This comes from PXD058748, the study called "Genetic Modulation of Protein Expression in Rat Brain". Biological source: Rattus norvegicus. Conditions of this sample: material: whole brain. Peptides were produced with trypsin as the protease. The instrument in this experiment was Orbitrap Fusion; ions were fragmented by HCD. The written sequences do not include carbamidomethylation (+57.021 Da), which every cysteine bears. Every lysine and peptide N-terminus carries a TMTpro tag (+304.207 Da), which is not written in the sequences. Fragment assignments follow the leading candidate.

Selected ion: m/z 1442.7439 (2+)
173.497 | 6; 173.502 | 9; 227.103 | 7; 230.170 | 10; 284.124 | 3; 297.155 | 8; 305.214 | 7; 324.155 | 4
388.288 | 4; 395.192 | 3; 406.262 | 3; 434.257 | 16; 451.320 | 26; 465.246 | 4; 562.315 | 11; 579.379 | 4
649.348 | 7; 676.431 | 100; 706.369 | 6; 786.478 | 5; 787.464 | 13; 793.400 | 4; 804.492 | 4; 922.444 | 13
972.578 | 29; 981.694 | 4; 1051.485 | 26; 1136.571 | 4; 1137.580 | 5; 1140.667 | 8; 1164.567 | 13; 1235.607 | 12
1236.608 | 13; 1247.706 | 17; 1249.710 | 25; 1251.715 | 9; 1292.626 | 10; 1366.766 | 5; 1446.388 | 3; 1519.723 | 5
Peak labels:
ion	m/z
y1 +K	451.320
y2 +Q	579.379
y3 +P	676.431
y4 +Q	804.492
y6 +PA	972.578
y8 +PA	1140.667
y10 +PE	1366.766
b1 +E	434.257
b2 +Q	562.315
b3 +S	649.348
b4 +G	706.369
b5 +S	793.400
b6 +E	922.444
b7 +E	1051.485
b8 +L	1164.567
b9 +A	1235.607
b10 +G	1292.626
y4-H2O	786.478
y4-NH3	787.464
a1	406.262
a8	1136.571
int(PE)	227.103
int(GPE)	284.124
int(PAQ)	297.155
int(PEP)	324.155
int(PEPA)	395.192
int(PAPAQ)	465.246
cleaved tag	305.214
a8 M+1	1137.580
b9 M+1	1236.608
Sequence: EQSGSEELAGPEPEPAPAQPQK
ID confidence: secure
Monoisotopic mass: 2883.4747 Da
Error: -0.5 ppm
Backbone bonds with an ion: 17 of 21
Protein match: Zinc finger protein 512 (Zfp512, A0A8I6A0X6)
Position in protein: 528-549
Species: Rattus norvegicus
Precursor neutral mass: 2883.473 Da